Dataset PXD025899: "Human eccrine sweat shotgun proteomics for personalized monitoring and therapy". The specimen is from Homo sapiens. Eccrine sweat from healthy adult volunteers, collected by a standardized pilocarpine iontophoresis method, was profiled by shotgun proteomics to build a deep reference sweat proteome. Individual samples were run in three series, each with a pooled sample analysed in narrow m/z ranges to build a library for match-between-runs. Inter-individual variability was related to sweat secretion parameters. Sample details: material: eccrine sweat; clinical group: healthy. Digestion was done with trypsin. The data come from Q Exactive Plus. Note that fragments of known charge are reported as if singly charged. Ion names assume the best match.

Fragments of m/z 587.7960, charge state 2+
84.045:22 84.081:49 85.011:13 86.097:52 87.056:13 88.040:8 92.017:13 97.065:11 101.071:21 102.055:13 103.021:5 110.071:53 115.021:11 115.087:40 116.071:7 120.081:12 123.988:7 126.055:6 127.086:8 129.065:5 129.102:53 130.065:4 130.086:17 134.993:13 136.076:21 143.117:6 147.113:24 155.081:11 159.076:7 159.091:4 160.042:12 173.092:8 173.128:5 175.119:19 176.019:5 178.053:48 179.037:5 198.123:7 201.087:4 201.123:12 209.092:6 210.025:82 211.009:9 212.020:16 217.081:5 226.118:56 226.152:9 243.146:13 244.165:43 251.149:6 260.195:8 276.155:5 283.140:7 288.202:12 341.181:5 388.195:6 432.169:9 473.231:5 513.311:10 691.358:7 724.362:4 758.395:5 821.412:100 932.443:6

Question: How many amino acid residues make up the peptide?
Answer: Length: 11 residues.

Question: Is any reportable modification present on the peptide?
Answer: Modifications to report: none.

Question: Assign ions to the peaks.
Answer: 84.045 imm(E-H2O), 86.097 imm(L/I), 101.071 a2, 102.055 imm(E), 129.065 b2, 136.076 imm(Y), 175.119 y1, 198.123 a3, 226.118 b3, 283.140 internal-GPQ, 288.202 y2, 724.362 y6, 821.412 y7, 932.443 y8-NH3

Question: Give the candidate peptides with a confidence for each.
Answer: AGPQPGSYEIR
Estimated probability: 99%
Other possibilities: none close

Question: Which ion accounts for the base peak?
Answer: m/z 821.412 is assigned as y7, that is, the last 7 residues (PGSYEIR), charge 1+.

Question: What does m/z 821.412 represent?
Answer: The signal at m/z 821.412 is annotated y7: the last 7 residues (PGSYEIR), charge 1+.